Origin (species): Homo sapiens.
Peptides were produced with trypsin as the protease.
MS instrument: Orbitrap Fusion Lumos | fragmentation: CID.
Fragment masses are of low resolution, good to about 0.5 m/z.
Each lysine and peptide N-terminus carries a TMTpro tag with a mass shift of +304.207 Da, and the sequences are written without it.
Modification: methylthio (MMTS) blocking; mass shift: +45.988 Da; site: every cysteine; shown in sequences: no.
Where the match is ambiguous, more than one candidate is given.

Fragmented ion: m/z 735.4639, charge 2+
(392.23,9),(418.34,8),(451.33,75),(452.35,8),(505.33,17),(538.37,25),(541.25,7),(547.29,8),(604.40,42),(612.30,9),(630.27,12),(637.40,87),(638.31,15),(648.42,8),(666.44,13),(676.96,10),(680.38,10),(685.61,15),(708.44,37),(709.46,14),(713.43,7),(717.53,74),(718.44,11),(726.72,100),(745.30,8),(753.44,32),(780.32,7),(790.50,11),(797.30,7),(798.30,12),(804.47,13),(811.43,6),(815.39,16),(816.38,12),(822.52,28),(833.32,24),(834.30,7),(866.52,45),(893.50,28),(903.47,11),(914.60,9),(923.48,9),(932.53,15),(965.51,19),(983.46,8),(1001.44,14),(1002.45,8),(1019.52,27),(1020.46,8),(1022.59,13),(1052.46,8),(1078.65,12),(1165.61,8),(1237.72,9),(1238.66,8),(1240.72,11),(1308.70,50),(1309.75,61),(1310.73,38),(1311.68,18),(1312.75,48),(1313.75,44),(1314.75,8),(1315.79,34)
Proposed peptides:
1) SLVLSQSK, probability 99%
Modifications: only the fixed ones; Chemical formula: C53[13C]14H118N12[15N]4O19; Calculated monoisotopic mass: 1468.9110 Da; Explained intensity: 41%; Bond coverage: 7 of 7; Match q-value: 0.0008; Source protein: Semaphorin-4C (SEMA4C, Q9C0C4); Location: 474-481; Order not shown by the fragments: none
Peak annotations: [(726.72, "prec-H2O++"), (451.33, "y1"), (717.53, "b4"), (866.52, "y5"), (604.40, "b3"), (753.44, "y4"), (1019.52, "b7"), (538.37, "y2"), (965.51, "y6"), (505.33, "b2"), (932.53, "b6"), (804.47, "b5"), (666.44, "y3"), (1078.65, "y7"), (718.44, "b4 13C"), (914.60, "b6-H2O"), (392.23, "b1"), (452.35, "y1 13C"), (648.42, "y3-H2O"), (1020.46, "b7 13C")]